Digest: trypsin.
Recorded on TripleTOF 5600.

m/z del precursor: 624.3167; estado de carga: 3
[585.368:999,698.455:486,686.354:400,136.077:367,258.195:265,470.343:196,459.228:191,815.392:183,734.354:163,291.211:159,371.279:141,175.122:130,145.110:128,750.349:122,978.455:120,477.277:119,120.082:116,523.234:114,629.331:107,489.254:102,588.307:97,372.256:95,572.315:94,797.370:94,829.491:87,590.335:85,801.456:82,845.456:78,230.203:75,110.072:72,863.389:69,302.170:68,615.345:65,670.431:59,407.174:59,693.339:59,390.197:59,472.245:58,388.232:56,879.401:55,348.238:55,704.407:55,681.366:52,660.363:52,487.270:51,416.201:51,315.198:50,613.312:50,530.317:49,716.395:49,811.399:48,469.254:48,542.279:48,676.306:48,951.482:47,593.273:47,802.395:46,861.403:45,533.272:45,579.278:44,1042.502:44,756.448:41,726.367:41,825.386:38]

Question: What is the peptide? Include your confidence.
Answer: (+144.10)-LIVDLMYEGGISNM(+15.99)R
Est. probability: 99%

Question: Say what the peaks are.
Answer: imm Y 136.077, intact tag 145.110, y1 175.122, a1 230.203, b1 258.195, b2 371.279, internal VDLM 459.228, b3 470.343, y4 523.234, y5-CH4SO 572.315, b4 585.368, y6-NH3 676.306, y6 693.339, b5 698.455, y7 750.349, b6 829.491, y8-H2O 861.403, y8 879.401

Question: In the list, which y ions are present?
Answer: y1, y4, y6, y7 and y8.

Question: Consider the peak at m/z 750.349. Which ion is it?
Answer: The identity of the m/z 750.349 peak is y7: the last 7 residues (GGISNMR), charge 1+.